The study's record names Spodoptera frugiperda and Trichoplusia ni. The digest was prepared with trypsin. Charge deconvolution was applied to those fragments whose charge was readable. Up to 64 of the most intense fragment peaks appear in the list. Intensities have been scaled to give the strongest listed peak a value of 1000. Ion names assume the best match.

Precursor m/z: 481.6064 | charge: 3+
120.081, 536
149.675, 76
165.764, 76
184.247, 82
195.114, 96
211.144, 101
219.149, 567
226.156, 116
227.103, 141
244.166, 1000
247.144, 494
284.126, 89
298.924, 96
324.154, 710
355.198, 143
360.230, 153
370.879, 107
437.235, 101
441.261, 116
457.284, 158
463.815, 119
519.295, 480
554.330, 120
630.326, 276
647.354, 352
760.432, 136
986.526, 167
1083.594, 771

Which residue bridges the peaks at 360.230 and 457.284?
Observed 97.054, residue mass 97.053, matched to proline (P).

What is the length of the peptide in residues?
12 residues.

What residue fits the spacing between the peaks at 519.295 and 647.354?
The match is glutamine (Q): gap 128.059, residue mass 128.059.

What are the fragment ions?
[(244.166, "y2 +PK"), (519.295, "y4 +FQ"), (647.354, "y5 +Q"), (760.432, "y6 +L"), (986.526, "y8 +PE"), (1083.594, "y9 +P"), (247.144, "b2 +VF"), (360.230, "b3 +L"), (457.284, "b4 +P"), (554.330, "b5 +P"), (226.156, "y2-H2O"), (355.198, "y3-NH3"), (630.326, "y5-NH3"), (219.149, "a2"), (195.114, "PP internal"), (211.144, "LP internal"), (227.103, "PE internal"), (324.154, "PPE internal"), (120.081, "F immonium")]

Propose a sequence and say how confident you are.
  VFLPPELQFQPK [99%]